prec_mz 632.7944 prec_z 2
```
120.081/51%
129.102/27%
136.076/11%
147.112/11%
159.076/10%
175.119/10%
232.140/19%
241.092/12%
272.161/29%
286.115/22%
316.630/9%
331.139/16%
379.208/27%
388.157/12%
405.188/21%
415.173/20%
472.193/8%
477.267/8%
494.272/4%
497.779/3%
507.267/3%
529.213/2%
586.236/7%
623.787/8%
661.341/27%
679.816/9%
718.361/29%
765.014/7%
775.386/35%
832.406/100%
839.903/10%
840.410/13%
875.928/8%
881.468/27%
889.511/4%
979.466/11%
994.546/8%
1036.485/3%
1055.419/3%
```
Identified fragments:
imm F: 120.081
y1: 175.119
y2: 232.140
b5: 286.115
y3: 379.208
b6-H2O: 415.173
b7-H2O: 472.193
y4: 507.267
b8-H2O: 529.213
b9-H2O: 586.236
prec-H2O(2+): 623.787
y6: 661.341
y7: 718.361
y8: 775.386
y9: 832.406
y10: 979.466
y11: 1036.485
Plausible peptides:
#1 GGGGGFGGGPGQFGR (prob. 0.99)
Modifications: none | Formula: C54H77N19O17 | Mass error: -0.2 ppm | Explained intensity: 59% | Backbone bonds with an ion: 10 of 14 | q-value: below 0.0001 | Protein's organism: Caenorhabditis elegans | Stretches of unproven order: P10-G11

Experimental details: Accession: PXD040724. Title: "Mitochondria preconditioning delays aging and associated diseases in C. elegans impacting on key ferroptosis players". The sample was sourced from Caenorhabditis elegans. The protease here was trypsin. Tandem mass spectra were obtained on Q Exactive.